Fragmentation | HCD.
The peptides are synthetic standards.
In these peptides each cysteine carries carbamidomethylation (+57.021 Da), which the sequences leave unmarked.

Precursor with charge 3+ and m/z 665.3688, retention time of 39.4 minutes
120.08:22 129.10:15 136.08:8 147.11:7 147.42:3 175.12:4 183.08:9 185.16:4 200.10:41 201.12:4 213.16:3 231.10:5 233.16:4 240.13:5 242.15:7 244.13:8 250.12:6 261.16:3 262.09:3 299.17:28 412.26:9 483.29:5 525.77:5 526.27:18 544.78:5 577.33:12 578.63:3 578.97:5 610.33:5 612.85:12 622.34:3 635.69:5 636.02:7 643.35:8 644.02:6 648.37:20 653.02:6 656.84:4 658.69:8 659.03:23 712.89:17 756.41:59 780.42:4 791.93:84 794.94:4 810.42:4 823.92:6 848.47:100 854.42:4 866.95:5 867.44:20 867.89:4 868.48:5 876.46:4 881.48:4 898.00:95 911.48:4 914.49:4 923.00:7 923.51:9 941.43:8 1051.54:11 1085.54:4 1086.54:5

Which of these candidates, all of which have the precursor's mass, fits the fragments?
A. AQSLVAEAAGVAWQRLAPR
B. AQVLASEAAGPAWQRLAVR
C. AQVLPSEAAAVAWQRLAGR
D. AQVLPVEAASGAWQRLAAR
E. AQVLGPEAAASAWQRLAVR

B, i.e. AQVLASEAAGPAWQRLAVR.

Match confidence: firm
Matched peaks: y1 175.12; y10++ 577.33; y11++ 612.85; y12++ 648.37; y13++ 712.89; y14++ 756.41; y15++ 791.93; y16++ 848.47; y17++ 898.00; b2 200.10; b3 299.17; b4 412.26; b5 483.29; b2-NH3 183.08; int. VL-CO 185.16; int. VL 213.16